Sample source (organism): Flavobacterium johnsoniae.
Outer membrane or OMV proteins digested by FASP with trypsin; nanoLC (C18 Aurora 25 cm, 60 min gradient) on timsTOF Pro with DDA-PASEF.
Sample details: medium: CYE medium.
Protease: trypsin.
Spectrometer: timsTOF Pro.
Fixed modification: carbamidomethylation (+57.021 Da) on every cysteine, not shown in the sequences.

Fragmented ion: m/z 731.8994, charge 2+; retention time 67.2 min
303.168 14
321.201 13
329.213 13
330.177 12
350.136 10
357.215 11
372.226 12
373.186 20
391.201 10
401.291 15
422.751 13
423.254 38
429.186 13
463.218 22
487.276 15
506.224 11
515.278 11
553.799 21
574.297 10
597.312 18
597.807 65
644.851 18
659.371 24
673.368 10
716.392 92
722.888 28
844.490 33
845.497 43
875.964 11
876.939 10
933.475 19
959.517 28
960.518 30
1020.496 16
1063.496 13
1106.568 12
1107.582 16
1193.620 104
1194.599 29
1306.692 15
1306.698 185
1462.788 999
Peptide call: GVISFDKGEEIIR, probability 99%
PTMs: none
Chemical formula: C65H107N17O21
Precursor mass error: +1.0 ppm
Share of listed intensity explained: 81%
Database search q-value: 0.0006
Observed mass: 1461.784 Da
Cleavage: one end was not made by the enzyme
Peak assignments: 401.29 (y3 +IIR), 659.37 (y5 +EE), 716.39 (y6 +G), 844.49 (y7 +K), 422.75 (y7^2), 959.52 (y8 +D), 1106.57 (y9 +F), 553.80 (y9^2), 1193.62 (y10 +S), 597.31 (y10^2), 1306.70 (y11 +I), 357.22 (b4), 933.48 (b9), 644.85 (b12^2 +EII), 722.89 (p-H2O^2), 1462.79 (p), 350.14 (internal SFD), 391.20 (internal FDK), 463.22 (internal ISFD), 960.52 (y8 13C)